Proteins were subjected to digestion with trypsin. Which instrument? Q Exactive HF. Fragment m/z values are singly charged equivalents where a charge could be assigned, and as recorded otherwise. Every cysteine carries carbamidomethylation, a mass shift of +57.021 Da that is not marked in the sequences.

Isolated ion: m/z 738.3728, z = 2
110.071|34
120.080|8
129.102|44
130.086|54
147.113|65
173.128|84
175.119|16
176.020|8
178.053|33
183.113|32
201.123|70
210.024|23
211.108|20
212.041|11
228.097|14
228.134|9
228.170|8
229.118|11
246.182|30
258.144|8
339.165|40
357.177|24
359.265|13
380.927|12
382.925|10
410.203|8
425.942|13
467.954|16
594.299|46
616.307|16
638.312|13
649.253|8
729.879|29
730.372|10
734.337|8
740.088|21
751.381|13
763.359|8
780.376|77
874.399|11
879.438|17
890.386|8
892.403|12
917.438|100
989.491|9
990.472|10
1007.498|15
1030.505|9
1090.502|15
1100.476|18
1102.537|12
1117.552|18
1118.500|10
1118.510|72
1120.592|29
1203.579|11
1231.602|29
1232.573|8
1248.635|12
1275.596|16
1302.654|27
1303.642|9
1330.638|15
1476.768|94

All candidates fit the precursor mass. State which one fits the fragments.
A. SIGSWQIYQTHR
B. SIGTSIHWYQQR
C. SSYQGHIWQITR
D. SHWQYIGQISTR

B; SIGTSIHWYQQR.

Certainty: 99%
Fragment ions:
m/z 110.07: imm(H)
m/z 173.13: a2
m/z 175.12: y1
m/z 183.11: b2-H2O
m/z 201.12: b2
m/z 258.14: b3
m/z 594.30: y4
m/z 638.31: y10^2
m/z 780.38: y5
m/z 917.44: y6
m/z 1117.55: y8